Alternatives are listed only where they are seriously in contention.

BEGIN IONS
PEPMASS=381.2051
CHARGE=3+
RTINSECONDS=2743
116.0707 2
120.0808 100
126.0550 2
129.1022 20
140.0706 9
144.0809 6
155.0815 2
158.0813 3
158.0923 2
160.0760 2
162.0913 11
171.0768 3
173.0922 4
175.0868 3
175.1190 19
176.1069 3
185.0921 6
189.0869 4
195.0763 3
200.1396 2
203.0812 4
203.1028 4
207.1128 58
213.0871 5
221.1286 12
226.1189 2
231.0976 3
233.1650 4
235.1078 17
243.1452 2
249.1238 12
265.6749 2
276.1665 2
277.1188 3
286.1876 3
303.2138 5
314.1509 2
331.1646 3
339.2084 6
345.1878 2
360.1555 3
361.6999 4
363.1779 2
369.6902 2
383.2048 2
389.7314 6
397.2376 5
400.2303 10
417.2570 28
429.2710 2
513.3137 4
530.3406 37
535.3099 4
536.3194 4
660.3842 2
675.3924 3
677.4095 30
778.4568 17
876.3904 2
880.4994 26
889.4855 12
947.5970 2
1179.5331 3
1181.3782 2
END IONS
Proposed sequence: SFETFINKR
Est. probability: 99%
Molecular formula: C52H80N14O15
Calculated monoisotopic mass: 1140.5928 Da
Precursor mass error: +0.6 ppm
Explained intensity: 70%
Cleavages seen: 7 of 8
Precursor neutral mass: 1140.593 Da
Peak assignments:
| m/z | ion |
|---|---|
| 175.1190 | y1 |
| 303.2138 | y2 |
| 417.2570 | y3 |
| 530.3406 | y4 |
| 265.6749 | y4^2 |
| 677.4095 | y5 |
| 339.2084 | y5^2 |
| 778.4568 | y6 |
| 389.7314 | y6^2 |
| 235.1078 | b2 |
| 158.0923 | y1-NH3 |
| 286.1876 | y2-NH3 |
| 400.2303 | y3-NH3 |
| 513.3137 | y4-NH3 |
| 660.3842 | y5-NH3 |
| 889.4855 | y7-H2O |
| 207.1128 | a2 |
| 203.1028 | internal-ET-CO |
| 213.0871 | internal-ET-H2O |
| 221.1286 | internal-TF-CO |
| 231.0976 | internal-ET |
| 243.1452 | internal-NK |
| 249.1238 | internal-TF |
| 277.1188 | internal-FE |
| 120.0808 | imm. F |

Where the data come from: Biological source: Homo sapiens. The sample: material: lung tumor tissue; clinical group: non-small cell lung carcinoma; extract: MHC class I immunoprecipitation (W6/32), eluted peptides. There was no protease digestion in this experiment. The peptides were measured on orbitrap.